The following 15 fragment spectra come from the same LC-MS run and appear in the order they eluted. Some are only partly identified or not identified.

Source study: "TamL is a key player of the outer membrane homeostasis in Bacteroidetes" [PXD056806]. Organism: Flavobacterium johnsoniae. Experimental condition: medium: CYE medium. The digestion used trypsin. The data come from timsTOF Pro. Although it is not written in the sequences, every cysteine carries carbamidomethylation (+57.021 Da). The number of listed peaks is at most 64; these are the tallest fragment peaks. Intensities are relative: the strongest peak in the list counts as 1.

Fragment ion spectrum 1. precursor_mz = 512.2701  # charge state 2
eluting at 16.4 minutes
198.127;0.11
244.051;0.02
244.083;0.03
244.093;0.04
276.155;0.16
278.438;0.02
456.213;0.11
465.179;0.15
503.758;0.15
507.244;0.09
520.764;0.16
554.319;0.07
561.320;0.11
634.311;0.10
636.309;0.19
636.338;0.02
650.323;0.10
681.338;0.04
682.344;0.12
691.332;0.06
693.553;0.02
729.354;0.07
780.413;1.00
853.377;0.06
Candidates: {"DKVEYLEK": "90%"}
PTMs: none | Calculated monoisotopic mass: 1022.5284 Da | Cleavages seen: 3 of 7 | Measured neutral mass: 1022.526 Da | Residues whose order the peaks leave open: D1-K2, E4-L6, E7-K8
Peak labels: 276.155 is y2; 503.758 is parent-NH3 2+; 681.338 is y5; 780.413 is y6

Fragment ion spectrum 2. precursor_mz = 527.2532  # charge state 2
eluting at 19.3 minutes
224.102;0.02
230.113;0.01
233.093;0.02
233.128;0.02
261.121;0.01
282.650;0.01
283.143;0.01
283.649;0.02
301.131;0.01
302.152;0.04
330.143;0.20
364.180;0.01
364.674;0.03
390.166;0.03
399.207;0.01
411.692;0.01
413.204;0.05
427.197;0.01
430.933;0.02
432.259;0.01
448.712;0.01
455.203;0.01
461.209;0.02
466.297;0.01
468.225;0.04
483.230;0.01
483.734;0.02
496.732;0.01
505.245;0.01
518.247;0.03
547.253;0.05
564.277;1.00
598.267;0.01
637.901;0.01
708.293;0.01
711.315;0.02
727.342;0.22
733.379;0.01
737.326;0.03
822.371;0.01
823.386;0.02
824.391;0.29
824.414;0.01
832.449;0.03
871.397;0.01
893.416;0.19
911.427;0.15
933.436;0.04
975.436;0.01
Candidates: {"AASPYPYER": "99%"}
PTMs: none | Calculated monoisotopic mass: 1052.4927 Da | Cleavages seen: 4 of 8 | Species: Flavobacterium johnsoniae | Measured neutral mass: 1052.492 Da | Residues whose order the peaks leave open: P6-R9
Peak labels: 230.113 is b3; 233.128 is internal-PY-CO; 261.121 is internal-PY; 364.180 is y5 2+; 390.166 is internal-PYE; 483.230 is y8-NH3 2+; 518.247 is parent-H2O 2+; 547.253 is y4-NH3; 564.277 is y4; 727.342 is y5; 824.391 is y6; 893.416 is y7-H2O; 911.427 is y7

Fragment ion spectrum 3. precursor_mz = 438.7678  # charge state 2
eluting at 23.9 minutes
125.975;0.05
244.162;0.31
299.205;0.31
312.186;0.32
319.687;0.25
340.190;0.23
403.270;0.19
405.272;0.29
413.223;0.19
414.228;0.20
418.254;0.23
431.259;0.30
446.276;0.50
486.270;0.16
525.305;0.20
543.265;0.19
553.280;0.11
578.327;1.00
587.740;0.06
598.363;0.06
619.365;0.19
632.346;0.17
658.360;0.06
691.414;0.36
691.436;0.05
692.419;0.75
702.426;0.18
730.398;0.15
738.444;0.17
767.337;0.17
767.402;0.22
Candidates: {"GKIFGINK": "90%"}
PTMs: none | Calculated monoisotopic mass: 875.5229 Da | Cleavages seen: 3 of 7 | Measured neutral mass: 875.521 Da | Residues whose order the peaks leave open: G1-K2, G5-K8
Peak labels: 299.205 is b3; 414.228 is y4-NH3; 431.259 is y4; 446.276 is b4; 486.270 is b5-NH3; 578.327 is y5; 598.363 is b6-H2O; 691.414 is y6

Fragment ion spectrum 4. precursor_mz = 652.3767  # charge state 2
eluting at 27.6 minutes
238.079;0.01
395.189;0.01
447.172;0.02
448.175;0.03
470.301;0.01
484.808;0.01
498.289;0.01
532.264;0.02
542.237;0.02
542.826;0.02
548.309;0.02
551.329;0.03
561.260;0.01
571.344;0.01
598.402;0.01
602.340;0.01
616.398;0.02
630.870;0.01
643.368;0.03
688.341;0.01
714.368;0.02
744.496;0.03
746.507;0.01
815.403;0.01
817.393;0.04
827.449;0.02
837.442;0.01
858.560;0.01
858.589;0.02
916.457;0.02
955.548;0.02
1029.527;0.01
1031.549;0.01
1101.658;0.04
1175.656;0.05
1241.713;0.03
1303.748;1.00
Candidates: {"TTDELKEVLKK": "99%"}
PTMs: none | Calculated monoisotopic mass: 1302.7395 Da | Cleavages seen: 7 of 10 | Species: Flavobacterium johnsoniae | Measured neutral mass: 1302.739 Da | Residues whose order the peaks leave open: D3-E4
Peak labels: 447.172 is b4; 484.808 is y8-H2O 2+; 542.237 is b5-H2O; 542.826 is y9-NH3 2+; 551.329 is y9 2+; 598.402 is y5-H2O; 616.398 is y5; 643.368 is parent-H2O 2+; 688.341 is b6; 744.496 is y6; 817.393 is b7; 916.457 is b8; 1029.527 is b9; 1101.658 is y9; 1303.748 is parent

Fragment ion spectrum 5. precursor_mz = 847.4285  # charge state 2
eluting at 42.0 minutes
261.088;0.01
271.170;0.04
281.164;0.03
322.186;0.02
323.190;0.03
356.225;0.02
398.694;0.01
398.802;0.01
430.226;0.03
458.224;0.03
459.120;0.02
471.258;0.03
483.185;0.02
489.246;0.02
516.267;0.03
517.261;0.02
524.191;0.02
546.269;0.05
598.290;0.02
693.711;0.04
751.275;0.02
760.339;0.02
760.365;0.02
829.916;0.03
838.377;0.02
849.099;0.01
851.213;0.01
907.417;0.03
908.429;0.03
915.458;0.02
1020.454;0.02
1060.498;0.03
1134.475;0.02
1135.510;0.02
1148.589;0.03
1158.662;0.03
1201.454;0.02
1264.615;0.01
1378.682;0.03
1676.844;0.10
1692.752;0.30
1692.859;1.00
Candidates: {"KSTIGFGSLEQGANER": "90%"}
PTMs: none | Calculated monoisotopic mass: 1692.8431 Da | Cleavages seen: 5 of 15 | Measured neutral mass: 1692.842 Da | Residues whose order the peaks leave open: K1-I4, G5-F6, G7-Q11, A13-E15
Peak labels: 489.246 is y4; 546.269 is y5; 760.365 is b15 2+; 1060.498 is y10; 1148.589 is b11; 1264.615 is y12

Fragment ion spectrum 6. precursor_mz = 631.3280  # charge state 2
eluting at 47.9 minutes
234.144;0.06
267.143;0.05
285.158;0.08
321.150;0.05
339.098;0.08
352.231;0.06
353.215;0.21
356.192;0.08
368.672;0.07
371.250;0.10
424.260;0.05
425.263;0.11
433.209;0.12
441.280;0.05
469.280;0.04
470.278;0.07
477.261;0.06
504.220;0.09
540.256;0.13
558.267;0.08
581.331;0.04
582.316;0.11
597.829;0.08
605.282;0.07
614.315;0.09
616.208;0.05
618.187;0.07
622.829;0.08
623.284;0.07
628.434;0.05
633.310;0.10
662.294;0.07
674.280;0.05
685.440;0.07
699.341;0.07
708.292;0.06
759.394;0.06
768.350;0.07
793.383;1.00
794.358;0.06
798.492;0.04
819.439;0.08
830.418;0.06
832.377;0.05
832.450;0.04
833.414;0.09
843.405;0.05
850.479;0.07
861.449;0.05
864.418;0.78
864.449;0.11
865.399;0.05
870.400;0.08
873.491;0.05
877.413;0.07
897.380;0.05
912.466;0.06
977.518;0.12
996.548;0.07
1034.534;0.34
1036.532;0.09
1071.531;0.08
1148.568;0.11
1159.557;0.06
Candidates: {"INGIAPDTFGTR": "90%"}
PTMs: none | Calculated monoisotopic mass: 1260.6463 Da | Cleavages seen: 5 of 11 | Species: Flavobacterium johnsoniae | Measured neutral mass: 1260.641 Da | Residues whose order the peaks leave open: P6-R12
Peak labels: 267.143 is b3-H2O; 285.158 is b3; 356.192 is internal-NGIA; 469.280 is b5; 622.829 is parent-NH3 2+; 793.383 is y7; 864.418 is y8; 912.466 is b9-NH3; 977.518 is y9; 1034.534 is y10; 1148.568 is y11

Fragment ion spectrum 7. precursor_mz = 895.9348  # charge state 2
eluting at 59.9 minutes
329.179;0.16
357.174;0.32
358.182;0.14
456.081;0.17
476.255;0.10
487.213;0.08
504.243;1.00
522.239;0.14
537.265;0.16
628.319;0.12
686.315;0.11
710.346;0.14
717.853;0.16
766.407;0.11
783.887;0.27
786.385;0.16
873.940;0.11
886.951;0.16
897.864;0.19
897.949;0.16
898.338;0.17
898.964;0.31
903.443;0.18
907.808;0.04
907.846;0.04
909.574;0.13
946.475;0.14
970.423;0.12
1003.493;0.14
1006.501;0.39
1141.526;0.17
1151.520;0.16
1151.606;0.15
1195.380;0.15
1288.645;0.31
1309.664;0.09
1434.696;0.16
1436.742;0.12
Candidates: {"LNEFPNAELQINCTK": "90%"}
PTMs: only the fixed ones | Calculated monoisotopic mass: 1789.8669 Da | Cleavages seen: 4 of 14 | Species: Flavobacterium johnsoniae | Measured neutral mass: 1789.855 Da | Residues whose order the peaks leave open: L1-E3, P5-A7, E8-I11, N12-K15
Peak labels: 329.179 is a3; 357.174 is b3; 487.213 is b4-NH3; 504.243 is b4; 522.239 is y4; 717.853 is y12 2+; 786.385 is b7; 1434.696 is y12

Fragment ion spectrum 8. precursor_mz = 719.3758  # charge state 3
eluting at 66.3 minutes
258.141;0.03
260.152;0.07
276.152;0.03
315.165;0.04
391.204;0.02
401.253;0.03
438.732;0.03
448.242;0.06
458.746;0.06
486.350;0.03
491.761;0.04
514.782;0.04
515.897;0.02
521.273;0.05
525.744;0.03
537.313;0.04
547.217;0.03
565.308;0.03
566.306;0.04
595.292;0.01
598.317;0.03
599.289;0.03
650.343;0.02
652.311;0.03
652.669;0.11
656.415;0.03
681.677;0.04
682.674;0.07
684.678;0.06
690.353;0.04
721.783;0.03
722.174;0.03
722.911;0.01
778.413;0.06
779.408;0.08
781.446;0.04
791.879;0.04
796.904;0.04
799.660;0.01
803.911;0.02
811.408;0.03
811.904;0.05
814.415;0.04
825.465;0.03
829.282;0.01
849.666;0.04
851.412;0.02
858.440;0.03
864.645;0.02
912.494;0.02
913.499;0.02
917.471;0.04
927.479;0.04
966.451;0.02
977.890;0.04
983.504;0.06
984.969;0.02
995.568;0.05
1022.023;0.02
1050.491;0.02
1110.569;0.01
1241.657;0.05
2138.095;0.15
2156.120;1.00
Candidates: {"ISNLHFTVSEIHQNLFEK": "90%"}
PTMs: none | Calculated monoisotopic mass: 2155.1062 Da | Cleavages seen: 10 of 17 | Species: Flavobacterium johnsoniae | Measured neutral mass: 2155.106 Da | Residues whose order the peaks leave open: L4-H5, F6-V8, S9-E10, N14-F16, E17-K18
Peak labels: 258.141 is y2-H2O; 276.152 is y2; 315.165 is b3; 448.242 is b8-NH3 2+; 491.761 is b9-NH3 2+; 514.782 is y8 2+; 537.313 is a5; 565.308 is b5; 650.343 is y5; 652.669 is y16 3+; 681.677 is y17 3+; 778.413 is y6; 858.440 is b15-H2O 2+; 912.494 is b8; 913.499 is b8 isotope; 1022.023 is y17 2+; 1110.569 is b10-H2O; 1241.657 is b11; 2156.120 is parent

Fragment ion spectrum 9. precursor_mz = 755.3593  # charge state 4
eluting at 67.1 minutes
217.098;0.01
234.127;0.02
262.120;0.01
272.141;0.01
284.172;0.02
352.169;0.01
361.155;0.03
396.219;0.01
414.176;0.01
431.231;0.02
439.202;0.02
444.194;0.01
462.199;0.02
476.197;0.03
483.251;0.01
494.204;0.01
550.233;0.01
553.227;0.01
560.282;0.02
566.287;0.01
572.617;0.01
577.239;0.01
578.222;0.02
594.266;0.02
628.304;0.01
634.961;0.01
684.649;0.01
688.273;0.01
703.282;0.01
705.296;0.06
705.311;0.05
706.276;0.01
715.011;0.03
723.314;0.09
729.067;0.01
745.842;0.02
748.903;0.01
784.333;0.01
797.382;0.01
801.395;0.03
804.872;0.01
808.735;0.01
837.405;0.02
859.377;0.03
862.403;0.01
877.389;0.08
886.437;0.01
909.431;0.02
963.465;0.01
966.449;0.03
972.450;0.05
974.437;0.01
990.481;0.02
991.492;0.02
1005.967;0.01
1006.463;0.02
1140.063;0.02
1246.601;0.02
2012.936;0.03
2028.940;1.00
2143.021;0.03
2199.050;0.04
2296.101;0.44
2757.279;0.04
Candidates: {"NFTMTQPGLPDTNIQDHSGYLQFEHK": "90%"}
PTMs: none | Calculated monoisotopic mass: 3017.3978 Da | Cleavages seen: 12 of 25 | Species: Flavobacterium johnsoniae | Measured neutral mass: 3017.408 Da | Residues whose order the peaks leave open: N1-F2, T3-M4, D11-T12, I14-Q22, F23-E24, H25-K26
Peak labels: 234.127 is a2; 262.120 is b2; 284.172 is y2; 361.155 is internal-MTQ; 414.176 is internal-FEH; 462.199 is internal-TMTQ; 476.197 is b4-H2O; 494.204 is b4; 560.282 is y4; 572.617 is y14 3+; 577.239 is b5-H2O; 578.222 is b5-NH3; 705.296 is b6-H2O; 706.276 is b6-NH3; 723.314 is b6; 801.395 is y13 2+; 808.735 is y21 3+; 859.377 is b8-H2O; 877.389 is b8; 966.449 is y16 2+; 972.450 is b9-H2O; 990.481 is b9; 1005.967 is y17-H2O 2+; 1006.463 is y17-NH3 2+; 2028.940 is y17; 2199.050 is y19; 2296.101 is y20; 2757.279 is y24

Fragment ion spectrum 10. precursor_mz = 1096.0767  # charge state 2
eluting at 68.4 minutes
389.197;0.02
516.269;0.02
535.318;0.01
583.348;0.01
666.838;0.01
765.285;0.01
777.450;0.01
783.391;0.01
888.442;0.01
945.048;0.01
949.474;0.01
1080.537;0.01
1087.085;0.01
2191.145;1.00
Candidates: {"STDLIVGNSFDHKEIQLFK": "60%"}
Measured neutral mass: 2190.139 Da
Peak labels: 535.318 is y4; 777.450 is y6; 783.391 is b8-NH3; 949.474 is b17 2+; 1087.085 is parent-H2O 2+; 2191.145 is parent

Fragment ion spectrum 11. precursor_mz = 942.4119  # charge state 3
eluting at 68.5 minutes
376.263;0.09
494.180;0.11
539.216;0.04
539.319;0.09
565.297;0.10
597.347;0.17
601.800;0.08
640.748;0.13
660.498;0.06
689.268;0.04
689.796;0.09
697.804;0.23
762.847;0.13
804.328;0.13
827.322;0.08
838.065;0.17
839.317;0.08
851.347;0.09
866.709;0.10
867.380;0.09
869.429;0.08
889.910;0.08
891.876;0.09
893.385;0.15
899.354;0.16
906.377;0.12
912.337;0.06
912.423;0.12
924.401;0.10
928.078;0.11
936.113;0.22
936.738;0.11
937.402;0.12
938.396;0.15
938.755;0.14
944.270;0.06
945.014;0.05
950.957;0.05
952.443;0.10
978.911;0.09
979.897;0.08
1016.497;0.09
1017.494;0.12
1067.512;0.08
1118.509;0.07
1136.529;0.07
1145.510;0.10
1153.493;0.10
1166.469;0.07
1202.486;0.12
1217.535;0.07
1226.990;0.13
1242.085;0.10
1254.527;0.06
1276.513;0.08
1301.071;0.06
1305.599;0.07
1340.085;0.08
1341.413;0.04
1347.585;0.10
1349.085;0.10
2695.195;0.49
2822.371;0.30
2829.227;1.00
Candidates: {"MPYEAMDRGDNIDDWFTGDGYTKK": "90%"}
PTMs: none | Calculated monoisotopic mass: 2824.2109 Da | Cleavages seen: 9 of 23 | Measured neutral mass: 2824.214 Da | Residues whose order the peaks leave open: P2-Y3, E4-D10, I12-D14, T17-G20, Y21-K23
Peak labels: 539.319 is y4; 601.800 is y10 2+; 640.748 is b11 2+; 869.429 is y8; 936.738 is parent-NH3 3+; 978.911 is b16 2+; 1016.497 is y9; 1166.469 is b10; 1217.535 is y21 2+; 1340.085 is b23 2+; 1347.585 is y23 2+

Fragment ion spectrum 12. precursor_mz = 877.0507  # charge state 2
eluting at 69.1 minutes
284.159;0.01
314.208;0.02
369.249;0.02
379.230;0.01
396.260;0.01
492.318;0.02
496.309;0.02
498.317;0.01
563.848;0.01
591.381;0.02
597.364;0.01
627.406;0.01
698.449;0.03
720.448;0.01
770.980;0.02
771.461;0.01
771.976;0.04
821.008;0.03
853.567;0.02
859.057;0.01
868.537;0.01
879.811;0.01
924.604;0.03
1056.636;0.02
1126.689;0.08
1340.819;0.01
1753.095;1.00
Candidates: {"LVTVTITTARPGIIIGK": "90%"}
PTMs: none | Calculated monoisotopic mass: 1752.0873 Da | Cleavages seen: 7 of 16 | Species: Flavobacterium johnsoniae | Measured neutral mass: 1752.087 Da | Residues whose order the peaks leave open: L1-V2, T5-I6, P11-K17
Peak labels: 314.208 is b3; 496.309 is b5-H2O; 563.848 is y11 2+; 627.406 is b6; 720.448 is y14 2+; 770.980 is y15 2+; 853.567 is y8; 868.537 is parent-NH3 2+; 924.604 is y9; 1056.636 is b10; 1126.689 is y11; 1340.819 is y13; 1753.095 is parent

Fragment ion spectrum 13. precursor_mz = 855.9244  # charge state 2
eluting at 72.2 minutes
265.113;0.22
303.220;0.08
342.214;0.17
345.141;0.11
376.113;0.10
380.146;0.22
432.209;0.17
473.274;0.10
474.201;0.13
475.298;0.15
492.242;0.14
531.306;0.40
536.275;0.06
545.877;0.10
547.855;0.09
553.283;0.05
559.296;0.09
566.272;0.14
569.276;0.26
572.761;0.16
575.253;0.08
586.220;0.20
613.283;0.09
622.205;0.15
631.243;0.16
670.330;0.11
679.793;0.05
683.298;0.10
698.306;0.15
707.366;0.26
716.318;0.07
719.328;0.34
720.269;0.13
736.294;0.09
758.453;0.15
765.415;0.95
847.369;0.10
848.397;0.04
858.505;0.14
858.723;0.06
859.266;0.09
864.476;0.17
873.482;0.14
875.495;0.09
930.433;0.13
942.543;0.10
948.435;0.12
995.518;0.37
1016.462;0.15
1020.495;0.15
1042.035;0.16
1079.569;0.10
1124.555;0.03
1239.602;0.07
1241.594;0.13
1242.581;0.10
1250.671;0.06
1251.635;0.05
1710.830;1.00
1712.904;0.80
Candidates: {"ILNMDEMVSFPMRK": "90%"}
PTMs: none | Calculated monoisotopic mass: 1709.8303 Da | Cleavages seen: 6 of 13 | Species: Flavobacterium johnsoniae | Measured neutral mass: 1709.834 Da | Residues whose order the peaks leave open: I1-M4, S9-F10, P11-K14
Peak labels: 474.201 is internal-LNMD; 531.306 is y4; 569.276 is b5-H2O; 698.306 is b6-H2O; 716.318 is b6; 765.415 is y6; 847.369 is b7; 864.476 is y7; 995.518 is y8; 1124.555 is y9; 1239.602 is y10; 1710.830 is parent

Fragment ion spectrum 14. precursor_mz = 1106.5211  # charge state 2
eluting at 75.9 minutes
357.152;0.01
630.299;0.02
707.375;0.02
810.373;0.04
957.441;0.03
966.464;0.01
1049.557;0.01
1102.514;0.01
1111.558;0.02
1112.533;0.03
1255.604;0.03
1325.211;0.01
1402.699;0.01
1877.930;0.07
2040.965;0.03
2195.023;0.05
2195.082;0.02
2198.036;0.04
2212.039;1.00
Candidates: {"LGSNQFYFGSPSGATFFDAAK": "60%"}
Measured neutral mass: 2211.028 Da
Peak labels: 630.299 is b6-NH3; 810.373 is b7; 957.441 is b8; 1111.558 is y11; 1255.604 is y13; 2212.039 is parent

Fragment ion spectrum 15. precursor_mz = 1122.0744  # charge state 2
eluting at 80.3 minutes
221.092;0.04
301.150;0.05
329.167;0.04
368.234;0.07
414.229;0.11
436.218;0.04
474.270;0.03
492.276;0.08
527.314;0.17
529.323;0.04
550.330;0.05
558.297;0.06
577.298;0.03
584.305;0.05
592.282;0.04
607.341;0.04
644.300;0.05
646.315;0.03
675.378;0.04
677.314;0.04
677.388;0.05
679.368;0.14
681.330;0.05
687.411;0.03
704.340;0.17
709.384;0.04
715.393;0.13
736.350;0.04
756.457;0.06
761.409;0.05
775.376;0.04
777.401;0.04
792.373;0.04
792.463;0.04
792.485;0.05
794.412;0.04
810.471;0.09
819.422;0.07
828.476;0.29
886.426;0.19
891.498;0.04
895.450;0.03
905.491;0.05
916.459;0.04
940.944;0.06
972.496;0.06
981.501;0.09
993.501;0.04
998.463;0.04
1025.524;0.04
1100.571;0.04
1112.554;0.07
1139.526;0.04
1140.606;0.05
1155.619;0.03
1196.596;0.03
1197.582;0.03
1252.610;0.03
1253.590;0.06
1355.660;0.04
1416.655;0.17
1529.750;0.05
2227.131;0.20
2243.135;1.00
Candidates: {"SGGVLISTLYGGASYLNLMNGR": "90%"}
PTMs: none | Calculated monoisotopic mass: 2242.1416 Da | Cleavages seen: 7 of 21 | Species: Flavobacterium johnsoniae | Measured neutral mass: 2242.134 Da | Residues whose order the peaks leave open: S1-V4, S7-T8, G11-L16, N17-R22
Peak labels: 301.150 is b4; 414.229 is b5; 527.314 is b6; 704.340 is y6; 715.393 is b8; 810.471 is b9-H2O; 828.476 is b9; 1252.610 is y12; 2243.135 is parent